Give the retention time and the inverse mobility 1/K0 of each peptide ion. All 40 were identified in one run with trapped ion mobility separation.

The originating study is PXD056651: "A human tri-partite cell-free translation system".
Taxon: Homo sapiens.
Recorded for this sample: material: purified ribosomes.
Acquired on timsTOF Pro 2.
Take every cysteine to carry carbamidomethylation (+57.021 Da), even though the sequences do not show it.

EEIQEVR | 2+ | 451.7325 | 18.9 min | 0.806
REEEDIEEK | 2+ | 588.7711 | 10.1 min | 0.892
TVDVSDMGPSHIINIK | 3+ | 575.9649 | 70.2 min | 0.849
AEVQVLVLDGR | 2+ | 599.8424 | 68.3 min | 0.917
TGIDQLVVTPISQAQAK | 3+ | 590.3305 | 79.5 min | 0.880
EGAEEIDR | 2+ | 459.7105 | 14.0 min | 0.767
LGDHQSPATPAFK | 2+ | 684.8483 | 30.7 min | 0.975
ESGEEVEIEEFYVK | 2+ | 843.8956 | 75.2 min | 1.081
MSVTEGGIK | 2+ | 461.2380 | 30.4 min | 0.775
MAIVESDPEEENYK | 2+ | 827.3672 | 47.5 min | 1.038
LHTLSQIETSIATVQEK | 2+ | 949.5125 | 67.6 min | 1.151
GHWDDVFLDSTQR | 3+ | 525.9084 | 64.9 min | 0.738
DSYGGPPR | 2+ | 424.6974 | 15.8 min | 0.755
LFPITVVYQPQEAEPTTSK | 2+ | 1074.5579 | 89.5 min | 1.200
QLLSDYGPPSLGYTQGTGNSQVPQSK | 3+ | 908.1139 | 74.8 min | 0.982
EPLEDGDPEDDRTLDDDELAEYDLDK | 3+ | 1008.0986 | 73.0 min | 1.009
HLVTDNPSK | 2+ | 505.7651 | 10.8 min | 0.852
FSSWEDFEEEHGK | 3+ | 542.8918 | 53.9 min | 0.780
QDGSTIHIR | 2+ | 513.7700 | 18.6 min | 0.847
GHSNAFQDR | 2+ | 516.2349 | 9.4 min | 0.821
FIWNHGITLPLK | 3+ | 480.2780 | 85.3 min | 0.835
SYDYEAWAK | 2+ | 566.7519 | 50.7 min | 0.888
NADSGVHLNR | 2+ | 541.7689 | 14.1 min | 0.856
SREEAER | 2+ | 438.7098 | 0.8 min | 0.770
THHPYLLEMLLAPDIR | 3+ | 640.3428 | 95.7 min | 0.845
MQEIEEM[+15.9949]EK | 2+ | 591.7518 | 19.4 min | 0.882
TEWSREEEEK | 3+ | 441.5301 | 13.9 min | 0.701
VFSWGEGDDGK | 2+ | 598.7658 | 48.5 min | 0.901
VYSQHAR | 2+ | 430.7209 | 8.4 min | 0.780
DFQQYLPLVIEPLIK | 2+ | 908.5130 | 105.4 min | 1.090
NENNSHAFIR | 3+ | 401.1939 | 16.9 min | 0.728
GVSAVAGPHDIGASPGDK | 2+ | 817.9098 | 34.2 min | 1.087
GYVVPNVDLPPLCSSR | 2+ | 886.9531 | 88.1 min | 1.105
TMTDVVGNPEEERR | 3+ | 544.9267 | 32.9 min | 0.808
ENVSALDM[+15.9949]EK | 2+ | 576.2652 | 25.3 min | 0.888
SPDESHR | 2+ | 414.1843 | 0.4 min | 0.733
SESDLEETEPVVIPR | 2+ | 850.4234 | 66.7 min | 1.056
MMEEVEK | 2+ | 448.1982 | 19.8 min | 0.800
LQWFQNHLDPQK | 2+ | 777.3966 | 59.1 min | 1.026
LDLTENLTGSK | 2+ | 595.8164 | 56.9 min | 0.899